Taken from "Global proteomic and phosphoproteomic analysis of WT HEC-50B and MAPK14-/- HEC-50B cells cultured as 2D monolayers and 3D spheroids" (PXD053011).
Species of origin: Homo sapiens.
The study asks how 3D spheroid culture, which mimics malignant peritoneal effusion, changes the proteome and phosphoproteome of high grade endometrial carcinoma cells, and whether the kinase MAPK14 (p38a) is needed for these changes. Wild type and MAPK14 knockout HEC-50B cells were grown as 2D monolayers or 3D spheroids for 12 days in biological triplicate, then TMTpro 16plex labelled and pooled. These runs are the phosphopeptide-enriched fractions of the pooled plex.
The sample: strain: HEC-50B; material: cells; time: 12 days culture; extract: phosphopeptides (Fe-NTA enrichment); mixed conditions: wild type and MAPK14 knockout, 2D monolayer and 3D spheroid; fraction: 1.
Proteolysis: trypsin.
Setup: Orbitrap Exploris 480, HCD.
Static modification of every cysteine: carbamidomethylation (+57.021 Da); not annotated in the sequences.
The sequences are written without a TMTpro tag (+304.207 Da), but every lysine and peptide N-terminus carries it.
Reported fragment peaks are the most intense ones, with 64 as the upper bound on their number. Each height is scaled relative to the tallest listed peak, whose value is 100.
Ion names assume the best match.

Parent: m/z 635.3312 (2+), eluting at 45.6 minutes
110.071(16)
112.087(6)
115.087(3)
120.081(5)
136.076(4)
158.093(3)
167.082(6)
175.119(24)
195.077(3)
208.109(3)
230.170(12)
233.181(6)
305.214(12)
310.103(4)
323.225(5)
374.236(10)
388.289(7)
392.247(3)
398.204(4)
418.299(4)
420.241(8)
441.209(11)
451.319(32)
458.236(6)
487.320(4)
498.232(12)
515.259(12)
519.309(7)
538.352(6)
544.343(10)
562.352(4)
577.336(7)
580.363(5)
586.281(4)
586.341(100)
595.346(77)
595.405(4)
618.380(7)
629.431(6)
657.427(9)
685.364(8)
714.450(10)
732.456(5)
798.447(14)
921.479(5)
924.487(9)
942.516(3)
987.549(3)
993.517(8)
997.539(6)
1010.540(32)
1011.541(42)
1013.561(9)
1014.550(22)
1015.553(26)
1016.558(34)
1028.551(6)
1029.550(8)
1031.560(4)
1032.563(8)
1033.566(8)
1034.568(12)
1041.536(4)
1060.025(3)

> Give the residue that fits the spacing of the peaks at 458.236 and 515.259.
The interval measures 57.023 and matches glycine (G), residue mass 57.021.

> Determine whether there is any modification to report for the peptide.
Yes; phosphorylation on S1.

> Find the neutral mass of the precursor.
That works out to 1268.648 Da: (m/z − 1.00728) × 2.

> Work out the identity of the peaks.
y1 +R = 175.119, y4 +PGE = 458.236, y5 +G = 515.259, y7 +GL = 685.364, y8 +L = 798.447, y1-17 = 158.093, y4-17 = 441.209, y5-17 = 498.232, b2-98 = 487.320, b3-98 = 544.343, b4-98 = 657.427, b5-98 = 714.450, p-98^2 = 586.341, R-17 immonium = 112.087, tag ion = 305.214

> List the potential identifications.
S(ph)LGLGPGER [99%]

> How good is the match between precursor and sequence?
The expected m/z is 635.3298, making the error +2.2 ppm.